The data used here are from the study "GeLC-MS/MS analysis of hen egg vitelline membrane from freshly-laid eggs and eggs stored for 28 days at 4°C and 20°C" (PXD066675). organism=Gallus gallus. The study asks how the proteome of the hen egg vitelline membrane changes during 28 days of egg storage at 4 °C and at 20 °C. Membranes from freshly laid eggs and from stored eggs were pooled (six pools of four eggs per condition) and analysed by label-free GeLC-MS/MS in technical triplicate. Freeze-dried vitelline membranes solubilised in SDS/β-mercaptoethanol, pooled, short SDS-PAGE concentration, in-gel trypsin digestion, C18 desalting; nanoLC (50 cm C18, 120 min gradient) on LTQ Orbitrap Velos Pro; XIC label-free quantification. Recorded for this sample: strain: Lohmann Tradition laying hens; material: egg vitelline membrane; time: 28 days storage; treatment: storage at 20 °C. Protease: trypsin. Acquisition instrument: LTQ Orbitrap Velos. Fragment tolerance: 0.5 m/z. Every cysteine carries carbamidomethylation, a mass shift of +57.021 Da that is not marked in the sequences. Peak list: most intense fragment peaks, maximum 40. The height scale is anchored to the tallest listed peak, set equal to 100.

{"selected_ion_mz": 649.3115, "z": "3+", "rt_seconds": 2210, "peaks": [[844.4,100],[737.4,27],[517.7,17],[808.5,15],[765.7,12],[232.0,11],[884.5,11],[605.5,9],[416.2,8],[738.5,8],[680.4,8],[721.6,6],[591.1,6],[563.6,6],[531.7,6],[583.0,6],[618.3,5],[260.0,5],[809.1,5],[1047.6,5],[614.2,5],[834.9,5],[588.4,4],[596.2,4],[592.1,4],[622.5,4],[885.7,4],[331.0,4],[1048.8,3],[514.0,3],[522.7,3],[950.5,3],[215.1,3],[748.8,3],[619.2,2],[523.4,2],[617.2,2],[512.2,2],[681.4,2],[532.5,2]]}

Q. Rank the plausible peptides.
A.
  CVASSHEKYFGYTGALR (99%)

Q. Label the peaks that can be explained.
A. 844.4: y15++ | 737.4: y7 | 808.5: y14++ | 765.7: b13++ | 884.5: y8 | 605.5: b10++ | 416.2: y4 | 738.5: y7 13C | 680.4: y6 | 721.6: y12++ | 531.7: b9++ | 260.0: b2 | 1047.6: y9 | 834.9: y15-H2O++ | 588.4: y10++ | 331.0: b3 | 1048.8: y9 13C | 522.7: b9-H2O++ | 681.4: y6 13C

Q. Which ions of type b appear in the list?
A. b2, b3, b9, b10 and b13.

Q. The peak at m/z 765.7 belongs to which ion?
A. Peak m/z 765.7 -> b13++: the first 13 residues (CVASSHEKYFGYT), charge 2+.

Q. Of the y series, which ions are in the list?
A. y4, y6, y7, y8, y9, y10, y12, y14 and y15.

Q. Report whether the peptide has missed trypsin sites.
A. Cleavage did not occur after K8; the total is 1.